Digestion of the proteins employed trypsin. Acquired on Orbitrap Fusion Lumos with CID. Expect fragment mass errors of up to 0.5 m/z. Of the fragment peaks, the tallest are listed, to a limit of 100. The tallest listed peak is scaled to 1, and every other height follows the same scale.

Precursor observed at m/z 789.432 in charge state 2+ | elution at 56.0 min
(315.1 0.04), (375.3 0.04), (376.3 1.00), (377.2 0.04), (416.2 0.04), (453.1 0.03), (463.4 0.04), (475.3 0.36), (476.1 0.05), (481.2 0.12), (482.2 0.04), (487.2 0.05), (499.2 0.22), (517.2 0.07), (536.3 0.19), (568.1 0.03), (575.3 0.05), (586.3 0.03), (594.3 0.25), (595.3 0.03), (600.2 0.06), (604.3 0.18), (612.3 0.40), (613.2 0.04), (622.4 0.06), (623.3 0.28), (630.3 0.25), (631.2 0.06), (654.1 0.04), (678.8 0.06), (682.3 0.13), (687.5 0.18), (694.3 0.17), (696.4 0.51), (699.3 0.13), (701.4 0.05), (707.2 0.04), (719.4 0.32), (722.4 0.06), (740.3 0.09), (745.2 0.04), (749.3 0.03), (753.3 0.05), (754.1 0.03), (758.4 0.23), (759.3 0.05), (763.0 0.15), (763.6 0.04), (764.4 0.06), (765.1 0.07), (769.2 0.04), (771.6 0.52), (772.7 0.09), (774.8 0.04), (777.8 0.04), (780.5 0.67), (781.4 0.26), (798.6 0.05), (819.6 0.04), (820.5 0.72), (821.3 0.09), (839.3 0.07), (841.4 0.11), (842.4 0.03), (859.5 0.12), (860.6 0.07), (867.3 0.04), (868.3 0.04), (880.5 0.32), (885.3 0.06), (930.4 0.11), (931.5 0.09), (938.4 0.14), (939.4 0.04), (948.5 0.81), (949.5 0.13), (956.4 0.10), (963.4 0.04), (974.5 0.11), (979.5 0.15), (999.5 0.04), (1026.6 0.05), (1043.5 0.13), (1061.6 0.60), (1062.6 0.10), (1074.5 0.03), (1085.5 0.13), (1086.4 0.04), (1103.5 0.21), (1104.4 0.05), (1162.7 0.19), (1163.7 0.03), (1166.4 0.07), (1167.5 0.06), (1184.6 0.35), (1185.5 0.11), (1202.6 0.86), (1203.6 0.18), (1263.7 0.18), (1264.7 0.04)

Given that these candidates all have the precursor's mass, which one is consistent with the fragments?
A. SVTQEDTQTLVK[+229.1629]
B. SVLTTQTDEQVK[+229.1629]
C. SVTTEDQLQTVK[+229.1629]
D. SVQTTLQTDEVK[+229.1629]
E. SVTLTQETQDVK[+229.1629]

D: SVQTTLQTDEVK[+229.1629]. Number of matched b and y ions: 8 for A, 7 for B, 6 for C, 19 for D and 10 for E.

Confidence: 0.99
Ions assigned:
y1	376.3
b11	1202.6
y6	948.5
y5	820.5
parent-H2O(2+)	780.5
y7	1061.6
y10(2+)	696.4
b6-H2O	612.3
y2	475.3
b11-H2O	1184.6
y4	719.4
b6	630.3
b7	758.4
b5-H2O	499.2
b10	1103.5
y8	1162.7
y3	604.3
y10-H2O(2+)	687.5
y9	1263.7
b11 13C	1203.6
y6 13C	949.5
b10-H2O	1085.5
b8	859.5
b9	974.5
b8-H2O	841.4
y7 13C	1062.6
b9-H2O	956.4
y5 13C	821.3
b5	517.2
b8 13C	860.6
b6 13C	631.2
b10 13C	1104.4
y4-H2O	701.4
b7 13C	759.3
y9 13C	1264.7
y1 13C	377.2
b4	416.2
b3	315.1
y8 13C	1163.7
y3-H2O	586.3